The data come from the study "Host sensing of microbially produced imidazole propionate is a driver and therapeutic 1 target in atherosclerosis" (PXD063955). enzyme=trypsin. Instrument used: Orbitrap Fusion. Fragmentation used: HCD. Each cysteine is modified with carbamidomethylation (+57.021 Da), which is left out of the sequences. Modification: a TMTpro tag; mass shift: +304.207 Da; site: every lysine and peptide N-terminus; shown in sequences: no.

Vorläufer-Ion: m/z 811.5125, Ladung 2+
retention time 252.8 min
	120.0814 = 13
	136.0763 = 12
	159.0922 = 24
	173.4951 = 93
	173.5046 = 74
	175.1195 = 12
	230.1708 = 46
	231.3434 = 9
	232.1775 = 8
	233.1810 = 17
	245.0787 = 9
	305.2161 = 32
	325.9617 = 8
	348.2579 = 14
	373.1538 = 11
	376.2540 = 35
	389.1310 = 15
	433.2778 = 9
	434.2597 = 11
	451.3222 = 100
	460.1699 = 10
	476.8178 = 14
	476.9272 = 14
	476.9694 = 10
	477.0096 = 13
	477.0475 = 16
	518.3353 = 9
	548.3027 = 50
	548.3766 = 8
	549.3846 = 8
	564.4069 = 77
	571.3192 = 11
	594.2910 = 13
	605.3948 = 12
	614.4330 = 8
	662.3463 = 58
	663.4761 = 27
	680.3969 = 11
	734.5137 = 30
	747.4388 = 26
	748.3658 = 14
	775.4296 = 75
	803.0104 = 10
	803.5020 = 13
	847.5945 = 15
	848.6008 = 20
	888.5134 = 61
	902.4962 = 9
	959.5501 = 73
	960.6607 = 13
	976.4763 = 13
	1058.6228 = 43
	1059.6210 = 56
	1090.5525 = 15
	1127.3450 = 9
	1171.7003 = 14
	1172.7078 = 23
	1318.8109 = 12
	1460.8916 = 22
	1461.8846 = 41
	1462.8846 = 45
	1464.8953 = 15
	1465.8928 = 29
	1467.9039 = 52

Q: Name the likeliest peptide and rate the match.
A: AGDNILAVLK (very high)

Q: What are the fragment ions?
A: 305.2161 is whole tag | 348.2579 is a1+ | 376.2540 is b1+ | 433.2778 is b2+ | 451.3222 is y1+ | 548.3027 is b3+ | 564.4069 is y2+ | 662.3463 is b4+ | 663.4761 is y3+ | 734.5137 is y4+ | 747.4388 is a5+ | 775.4296 is b5+ | 847.5945 is y5+ | 888.5134 is b6+ | 959.5501 is b7+ | 1058.6228 is b8+ | 1059.6210 is b8+ isotope | 1171.7003 is b9+